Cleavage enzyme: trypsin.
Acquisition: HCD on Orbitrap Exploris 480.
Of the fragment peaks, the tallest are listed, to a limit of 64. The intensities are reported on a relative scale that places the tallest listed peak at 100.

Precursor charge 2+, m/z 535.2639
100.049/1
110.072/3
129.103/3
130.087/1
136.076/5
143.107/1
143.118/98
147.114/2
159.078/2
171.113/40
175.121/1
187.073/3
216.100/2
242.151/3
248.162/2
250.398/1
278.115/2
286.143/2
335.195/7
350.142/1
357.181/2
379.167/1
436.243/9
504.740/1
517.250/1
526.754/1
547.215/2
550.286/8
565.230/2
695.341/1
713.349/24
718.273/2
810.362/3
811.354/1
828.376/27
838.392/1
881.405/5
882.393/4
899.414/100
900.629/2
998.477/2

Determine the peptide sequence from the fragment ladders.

Precursor m/z = 535.2639, charge = 2+, neutral mass = 1068.513 Da.

The y series goes from the C-terminus, and its starting value is water plus a proton (19.018):
y1 147.114: +128.096 = K
y2 248.162: +101.048 = T
y3 335.195: +87.033 = S
y4 436.243: +101.048 = T
y5 550.286: +114.043 = N
y6 713.349: +163.063 = Y
y7 828.376: +115.027 = D
y8 899.414: +71.038 = A
y9 998.477: +99.063 = V
Taking the last y ion from MH+ leaves 71.04 = A

Here is the b series, read from the N-terminus and starting from a proton (1.007):
b2 171.113: +170.106 = a gap (could be A + V, or G + L/I, in either order)
b3 242.151: +71.038 = A
b4 357.181: +115.030 = D

Match: AVADYNTSTK, calculated mass 1068.509 Da.

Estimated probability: 0.99
Fragment matches:
* 129.103 = y1-H2O+
* 130.087 = y1-NH3+
* 136.076 = imm. Y
* 143.118 = a2+
* 147.114 = y1+
* 159.078 = int. AD-CO
* 171.113 = b2+
* 187.073 = int. AD
* 216.100 = int. NT
* 242.151 = b3+
* 248.162 = y2+
* 278.115 = int. YN
* 286.143 = int. VAD
* 335.195 = y3+
* 357.181 = b4+
* 436.243 = y4+
* 526.754 = precursor-NH3++
* 550.286 = y5+
* 695.341 = y6-H2O+
* 713.349 = y6+
* 810.362 = y7-H2O+
* 811.354 = y7-NH3+
* 828.376 = y7+
* 881.405 = y8-H2O+
* 882.393 = y8-NH3+
* 899.414 = y8+
* 998.477 = y9+